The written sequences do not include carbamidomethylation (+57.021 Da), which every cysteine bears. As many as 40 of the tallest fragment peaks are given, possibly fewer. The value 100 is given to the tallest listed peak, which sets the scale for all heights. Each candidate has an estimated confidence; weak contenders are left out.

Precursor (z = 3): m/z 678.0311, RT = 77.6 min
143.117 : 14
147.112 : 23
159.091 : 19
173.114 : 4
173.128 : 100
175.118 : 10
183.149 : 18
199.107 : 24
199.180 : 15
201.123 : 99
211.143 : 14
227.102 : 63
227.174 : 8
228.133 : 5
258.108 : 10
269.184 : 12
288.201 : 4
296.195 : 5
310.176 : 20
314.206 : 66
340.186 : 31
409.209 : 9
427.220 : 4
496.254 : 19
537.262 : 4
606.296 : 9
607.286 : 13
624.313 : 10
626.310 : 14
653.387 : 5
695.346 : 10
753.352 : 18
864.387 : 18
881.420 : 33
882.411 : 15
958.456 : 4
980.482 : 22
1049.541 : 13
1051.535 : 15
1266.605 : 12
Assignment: SLLLPELSQAVQEQWYK
Probability: 99%
Calculated monoisotopic mass: 2031.0677 Da | Error: +1.9 ppm | Explained intensity: 85% | Cleavages seen: 11 of 16 | Protein match: TATA-binding protein interacting (TIP20) domain-containing protein (PTTT1_LOCUS8438, A0A8J9X1Z0) | Protein positions: 701-717 | Taxon: Phaeodactylum tricornutum | Precursor neutral mass: 2031.071 Da
Peak identities: 147.112 = y1; 159.091 = immonium W; 173.128 = a2; 183.149 = LP-CO internal; 199.107 = PE-CO internal; 199.180 = LL-CO internal; 201.123 = b2; 211.143 = LP internal; 227.102 = PE internal; 227.174 = LL internal; 228.133 = VQ internal; 258.108 = QE internal; 296.195 = b3-H2O; 310.176 = y2; 314.206 = b3; 340.186 = LPE internal; 427.220 = PELS internal; 496.254 = y3; 607.286 = y4-NH3; 624.313 = y4; 626.310 = PELSQA internal; 653.387 = b6; 753.352 = y5; 864.387 = y6-NH3; 881.420 = y6; 980.482 = y7; 1266.605 = y10

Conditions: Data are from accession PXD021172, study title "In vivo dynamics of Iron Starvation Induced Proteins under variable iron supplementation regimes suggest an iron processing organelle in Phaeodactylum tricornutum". The specimen is from Phaeodactylum tricornutum. Experimental condition: material: cells. Cleavage enzyme: trypsin. Data acquired on Q Exactive Plus.